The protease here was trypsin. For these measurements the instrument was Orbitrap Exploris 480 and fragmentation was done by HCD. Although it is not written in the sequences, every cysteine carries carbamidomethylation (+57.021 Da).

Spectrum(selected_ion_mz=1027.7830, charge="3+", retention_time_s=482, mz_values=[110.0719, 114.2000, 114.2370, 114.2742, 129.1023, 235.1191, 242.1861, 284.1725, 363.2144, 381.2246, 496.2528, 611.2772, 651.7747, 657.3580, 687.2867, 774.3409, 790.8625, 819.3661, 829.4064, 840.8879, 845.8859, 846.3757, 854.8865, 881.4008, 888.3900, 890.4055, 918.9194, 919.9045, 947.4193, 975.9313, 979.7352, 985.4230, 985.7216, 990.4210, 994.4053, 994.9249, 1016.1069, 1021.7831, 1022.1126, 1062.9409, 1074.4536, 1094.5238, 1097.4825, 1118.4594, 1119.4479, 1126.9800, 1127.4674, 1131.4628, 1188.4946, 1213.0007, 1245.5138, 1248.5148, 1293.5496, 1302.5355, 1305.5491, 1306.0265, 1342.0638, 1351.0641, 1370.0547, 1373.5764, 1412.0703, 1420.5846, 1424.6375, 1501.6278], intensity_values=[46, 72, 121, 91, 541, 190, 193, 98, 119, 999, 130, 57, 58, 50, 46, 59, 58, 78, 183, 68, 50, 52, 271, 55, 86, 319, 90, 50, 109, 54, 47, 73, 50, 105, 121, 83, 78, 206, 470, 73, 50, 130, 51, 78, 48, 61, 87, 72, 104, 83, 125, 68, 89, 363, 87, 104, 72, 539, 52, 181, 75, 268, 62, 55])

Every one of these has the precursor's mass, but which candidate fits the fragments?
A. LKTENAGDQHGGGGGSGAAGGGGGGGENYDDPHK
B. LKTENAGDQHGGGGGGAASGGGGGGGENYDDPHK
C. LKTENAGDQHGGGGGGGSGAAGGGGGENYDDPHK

Selected: C, LKTENAGDQHGGGGGGGSGAAGGGGGENYDDPHK. A count of matched b and y ions gives 31 for A, 31 for B and 37 for C.

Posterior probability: 0.99
Peak assignments:
110.0719  imm. H
129.1023  y1-H2O
235.1191  internal PH
242.1861  b2
284.1725  y2
363.2144  y3-H2O
381.2246  y3
496.2528  y4
611.2772  y5
651.7747  y13++
657.3580  b6
687.2867  y14++
774.3409  y6
790.8625  b18++
819.3661  b19++
829.4064  b8
845.8859  b20-H2O++
846.3757  b20-NH3++
854.8865  b20++
881.4008  b21-H2O++
888.3900  y7
890.4055  b21++
918.9194  b22++
947.4193  b23++
975.9313  b24++
985.4230  y24-H2O++
994.4053  y24++
1021.7831  prec-H2O+++
1022.1126  prec-NH3+++
1062.9409  y25++
1074.4536  y9
1094.5238  b10
1097.4825  b27++
1118.4594  y26-NH3++
1126.9800  y26++
1131.4628  y10
1188.4946  y11
1213.0007  y28++
1245.5138  y12
1248.5148  y29++
1293.5496  b30++
1302.5355  y13
1305.5491  y30++
1342.0638  b31-H2O++
1351.0641  b31++
1370.0547  y31++
1373.5764  y14
1412.0703  y32-NH3++
1420.5846  y32++
1501.6278  y16